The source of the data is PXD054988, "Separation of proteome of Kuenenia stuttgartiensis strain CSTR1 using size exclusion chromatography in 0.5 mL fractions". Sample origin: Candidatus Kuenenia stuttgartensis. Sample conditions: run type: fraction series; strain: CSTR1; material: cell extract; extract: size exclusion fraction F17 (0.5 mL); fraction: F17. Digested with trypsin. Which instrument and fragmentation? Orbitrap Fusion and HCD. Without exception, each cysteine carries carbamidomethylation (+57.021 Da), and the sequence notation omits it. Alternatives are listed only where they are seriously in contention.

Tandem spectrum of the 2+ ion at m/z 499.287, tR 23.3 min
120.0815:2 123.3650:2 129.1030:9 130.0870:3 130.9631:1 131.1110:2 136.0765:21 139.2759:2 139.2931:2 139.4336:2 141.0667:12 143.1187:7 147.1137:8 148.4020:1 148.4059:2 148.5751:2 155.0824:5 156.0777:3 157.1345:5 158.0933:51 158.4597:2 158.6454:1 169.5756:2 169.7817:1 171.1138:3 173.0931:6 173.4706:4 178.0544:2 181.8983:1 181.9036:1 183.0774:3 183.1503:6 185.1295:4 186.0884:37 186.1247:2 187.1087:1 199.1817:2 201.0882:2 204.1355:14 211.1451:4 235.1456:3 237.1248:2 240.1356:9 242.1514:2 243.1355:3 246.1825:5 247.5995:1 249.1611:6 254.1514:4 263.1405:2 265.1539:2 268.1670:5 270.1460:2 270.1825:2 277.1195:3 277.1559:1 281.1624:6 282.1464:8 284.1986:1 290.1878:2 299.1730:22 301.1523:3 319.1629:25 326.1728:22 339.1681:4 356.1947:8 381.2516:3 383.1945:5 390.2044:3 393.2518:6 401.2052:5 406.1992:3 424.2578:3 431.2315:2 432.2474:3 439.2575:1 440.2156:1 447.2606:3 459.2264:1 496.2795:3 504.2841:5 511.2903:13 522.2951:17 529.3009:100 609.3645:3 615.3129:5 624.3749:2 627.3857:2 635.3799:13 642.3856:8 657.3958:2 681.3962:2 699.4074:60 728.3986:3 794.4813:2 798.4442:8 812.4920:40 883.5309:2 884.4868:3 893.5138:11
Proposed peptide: NALGLPIDGK
P(correct): 0.99
Modifications: none
Molecular formula: C44H76N12O14
Theoretical neutral mass: 996.5604 Da
Intensity explained: 69%
Cleavages seen: 9 of 9
Protein: ATP synthase subunit alpha (atpA, Q1Q3H2)
Location: 109-118
Assigned peaks:
147.11,y1
204.14,y2
319.16,y3
432.25,y4
529.30,y5
265.15,y5 2+
642.39,y6
699.41,y7
812.49,y8
883.53,y9
186.09,b2
299.17,b3
356.19,b4
129.10,y1-H2O
130.09,y1-NH3
186.12,y2-H2O
187.11,y2-NH3
301.15,y3-H2O
511.29,y5-H2O
624.37,y6-H2O
681.40,y7-H2O
794.48,y8-H2O
281.16,b3-H2O
282.15,b3-NH3
339.17,b4-NH3
158.09,a2
143.12,int. LG-CO
157.13,int. AL-CO
171.11,int. LG
183.15,int. LP-CO
185.13,int. AL
211.15,int. LP
242.15,int. ALG
268.17,int. GLP
284.20,int. LGL
326.17,int. PID
381.25,int. LGLP
383.19,int. PIDG
439.26,int. LPID